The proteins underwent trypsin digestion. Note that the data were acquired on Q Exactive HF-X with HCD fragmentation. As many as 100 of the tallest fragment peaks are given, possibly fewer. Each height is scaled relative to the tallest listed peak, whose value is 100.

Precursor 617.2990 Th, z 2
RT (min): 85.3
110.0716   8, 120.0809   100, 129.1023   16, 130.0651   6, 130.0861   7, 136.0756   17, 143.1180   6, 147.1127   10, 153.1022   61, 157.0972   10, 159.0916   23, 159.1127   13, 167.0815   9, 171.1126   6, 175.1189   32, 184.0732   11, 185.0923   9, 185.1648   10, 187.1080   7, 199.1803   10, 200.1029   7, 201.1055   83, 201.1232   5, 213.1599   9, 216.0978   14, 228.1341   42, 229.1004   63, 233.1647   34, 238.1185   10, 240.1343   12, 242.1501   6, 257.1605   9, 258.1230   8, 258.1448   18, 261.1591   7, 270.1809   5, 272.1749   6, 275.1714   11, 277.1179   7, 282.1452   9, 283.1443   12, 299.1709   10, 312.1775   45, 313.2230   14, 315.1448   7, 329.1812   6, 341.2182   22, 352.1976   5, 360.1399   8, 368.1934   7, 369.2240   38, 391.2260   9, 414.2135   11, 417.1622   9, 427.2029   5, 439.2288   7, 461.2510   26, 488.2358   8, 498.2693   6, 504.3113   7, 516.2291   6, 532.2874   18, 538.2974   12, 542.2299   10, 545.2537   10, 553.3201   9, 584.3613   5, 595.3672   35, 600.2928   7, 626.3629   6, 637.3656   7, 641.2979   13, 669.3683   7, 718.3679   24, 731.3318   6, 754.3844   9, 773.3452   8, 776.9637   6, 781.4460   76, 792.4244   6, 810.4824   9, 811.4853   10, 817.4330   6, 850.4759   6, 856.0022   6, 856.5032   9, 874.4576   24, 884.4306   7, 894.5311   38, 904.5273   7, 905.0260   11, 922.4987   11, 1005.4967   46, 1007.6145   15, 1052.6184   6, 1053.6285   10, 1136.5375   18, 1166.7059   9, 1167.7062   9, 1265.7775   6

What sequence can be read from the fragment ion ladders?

With a charge of 2+, the precursor at m/z 617.2990 amounts to 1232.583 Da as a neutral molecule.

Here is the y series, read from the C-terminus and starting from water plus a proton (19.018):
y1 147.1127: +128.0949 = K
y2 275.1714: +128.0587 = Q
y3 461.2510: +186.0796 = W
y4 532.2874: +71.0364 = A
y5 718.3679: +186.0805 = W
y6 817.4330: +99.0651 = V
y7 874.4576: +57.0246 = G
y8 1005.4967: +131.0391 = M
y9 1136.5375: +131.0408 = M
What remains between the final y ion and the whole peptide (MH+)? 97.05 = P

Reading from the N-terminal end, the b series starts at a proton (1.007):
b2 229.1004: +228.0931 = tentatively D + L/I, or E + V, or M + P, or N + N, order unknown
b3 360.1399: +131.0395 = M
b4 417.1622: +57.0223 = G
b5 516.2291: +99.0669 = V
b7 773.3452: +257.1161 = tentatively A + W, or E + Q, order unknown
Whole peptide (MH+, less water) minus the last b ion: 442.23 = a stretch of undetermined residues

Answer: the peptide is PMMGVWAWQK, with calculated mass 1232.583 Da.

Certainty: 0.99
Peak identities: y1-H2O+ = 129.10 | y1-NH3+ = 130.09 | y1+ = 147.11 | Imm-W = 159.09 | a2+ = 201.11 | b2+ = 229.10 | y2-H2O+ = 257.16 | y2-NH3+ = 258.14 | y2+ = 275.17 | b3+ = 360.14 | GVWA internal = 414.21 | b4+ = 417.16 | y3+ = 461.25 | a5+ = 488.24 | b5+ = 516.23 | y4+ = 532.29 | y5+ = 718.37 | b7+ = 773.35 | y6+ = 817.43 | y7+ = 874.46 | y8+ = 1005.50 | y9+ = 1136.54